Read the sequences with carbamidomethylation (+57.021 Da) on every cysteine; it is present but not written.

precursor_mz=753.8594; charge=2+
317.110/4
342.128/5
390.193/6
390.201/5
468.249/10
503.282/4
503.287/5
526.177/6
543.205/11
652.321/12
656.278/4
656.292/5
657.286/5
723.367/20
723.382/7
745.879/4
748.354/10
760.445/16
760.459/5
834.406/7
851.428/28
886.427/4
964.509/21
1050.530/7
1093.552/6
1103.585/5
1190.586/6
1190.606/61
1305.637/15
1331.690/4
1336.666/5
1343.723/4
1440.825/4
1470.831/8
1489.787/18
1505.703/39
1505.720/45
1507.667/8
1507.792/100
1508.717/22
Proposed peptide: SNDPEIQGYINEK
Confidence in the match: almost certain
Formula: C64H99N17O25; Theoretical neutral mass: 1505.6998 Da; Backbone bonds with an ion: 8 of 12; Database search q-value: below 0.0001; Source protein: Gliding motility lipoprotein GldJ (gldJ, A0A3M7TE84); Species: Chryseobacterium nematophagum; Neutral mass: 1505.704 Da; Stretches of unproven order: S1-N2, G8-Y9, N11-K13
Peak identities: 317.110 b3; 342.128 internal DPE; 390.201 y3; 468.249 internal PEIQ; 503.282 y4; 526.177 b5-17; 543.205 b5; 656.292 b6; 723.367 y6; 834.406 y7-17; 851.428 y7; 964.509 y8; 1093.552 y9; 1190.606 y10; 1305.637 y11

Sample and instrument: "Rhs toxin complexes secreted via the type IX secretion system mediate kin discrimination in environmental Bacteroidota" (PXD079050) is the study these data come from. The specimen is from Chryseobacterium nematophagum. Sample details: material: culture supernatant (secreted proteins); time: overnight culture; extract: TCA precipitation. Proteins were proteolysed with trypsin. Acquisition instrument: timsTOF HT.